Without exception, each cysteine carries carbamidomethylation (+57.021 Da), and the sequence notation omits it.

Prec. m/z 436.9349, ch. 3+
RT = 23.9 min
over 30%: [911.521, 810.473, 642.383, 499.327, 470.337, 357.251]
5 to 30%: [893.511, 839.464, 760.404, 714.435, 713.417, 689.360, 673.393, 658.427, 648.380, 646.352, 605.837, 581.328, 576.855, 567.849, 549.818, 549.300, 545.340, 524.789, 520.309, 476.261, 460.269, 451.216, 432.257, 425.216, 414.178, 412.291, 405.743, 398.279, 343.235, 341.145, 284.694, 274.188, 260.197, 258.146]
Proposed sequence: GVLKTPAGDIPLK, probability 0.99
Elemental formula: C60H105N15O17; Matched intensity: 62%; Bond coverage: 9 of 12; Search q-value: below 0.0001; From protein: UDP-N-acetylmuramoyl-L-alanyl-D-glutamate--2,6-diaminopimelate ligase (murE, Q1D0S5); Protein positions: 281-293; Taxon: Myxococcus xanthus; Measured neutral mass: 1307.783 Da
Marked peaks:
- 260.197: y2
- 341.145: internal PAGD
- 343.235: internal LKT
- 357.251: y3
- 398.279: b4
- 405.743: y8++
- 470.337: y4
- 499.327: b5
- 520.309: y10++
- 567.849: y11-H2O++
- 576.855: y11++
- 642.383: y6
- 713.417: y7
- 810.473: y8
- 839.464: b9
- 893.511: y9-H2O
- 911.521: y9

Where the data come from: Taxon: Myxococcus xanthus DK 1622. The sample: strain: DK1622 background; material: cells. Enzyme used for proteolysis: trypsin. Setup: Orbitrap Exploris 480, HCD.